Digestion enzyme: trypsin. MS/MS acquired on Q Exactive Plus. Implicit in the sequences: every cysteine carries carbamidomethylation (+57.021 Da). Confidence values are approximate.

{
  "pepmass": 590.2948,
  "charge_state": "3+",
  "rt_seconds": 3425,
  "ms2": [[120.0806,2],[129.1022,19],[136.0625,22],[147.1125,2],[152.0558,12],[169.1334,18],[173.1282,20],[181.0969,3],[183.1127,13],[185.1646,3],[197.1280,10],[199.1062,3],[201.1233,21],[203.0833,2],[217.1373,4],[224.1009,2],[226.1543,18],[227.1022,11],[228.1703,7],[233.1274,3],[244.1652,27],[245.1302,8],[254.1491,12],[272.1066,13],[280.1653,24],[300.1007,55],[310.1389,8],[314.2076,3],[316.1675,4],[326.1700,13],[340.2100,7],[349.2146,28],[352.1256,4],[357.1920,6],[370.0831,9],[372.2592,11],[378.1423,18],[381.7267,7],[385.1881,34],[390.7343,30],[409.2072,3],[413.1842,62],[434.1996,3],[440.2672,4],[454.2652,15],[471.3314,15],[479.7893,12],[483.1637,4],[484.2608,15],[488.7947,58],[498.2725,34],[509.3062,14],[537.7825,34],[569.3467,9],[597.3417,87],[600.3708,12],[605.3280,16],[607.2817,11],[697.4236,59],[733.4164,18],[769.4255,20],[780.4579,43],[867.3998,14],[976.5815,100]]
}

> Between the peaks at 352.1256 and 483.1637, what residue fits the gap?
The gap equals 131.0381 and corresponds to methionine (M), which has a residue mass of 131.0405.

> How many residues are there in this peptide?
15 amino acid residues.

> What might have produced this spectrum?
1) LS[Phospho]AMLVPVT[Phospho]PEVKPK	99%

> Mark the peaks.
y9-H3PO4 (976.5815), b6-H3PO4 (597.3417), y6 (697.4236), y9-H3PO4^2 (488.7947), y7-H3PO4 (780.4579), b5-H3PO4 (498.2725), b4-H3PO4 (385.1881), y9^2 (537.7825), y7-H3PO4^2 (390.7343), y6^2 (349.2146), y2 (244.1652), y1-H2O (129.1022), y2-H2O (226.1543), PVT[Phospho] internal (378.1423), VP-CO internal (169.1334), PEVK internal (454.2652), y4 (471.3314), PEV internal (326.1700), b2-H3PO4 (183.1127), y5 (600.3708), b3-H3PO4 (254.1491), y3 (372.2592), PE internal (227.1022), VP internal (197.1280), S[Phospho]AM internal (370.0831), ML internal (245.1302), y6-H2O^2 (340.2100), VK internal (228.1703), AML internal (316.1675), b4 (483.1637), y8-H3PO4^2 (440.2672), b3 (352.1256), ML-CO internal (217.1373), PE-CO internal (199.1062), y1 (147.1125), AM internal (203.0833)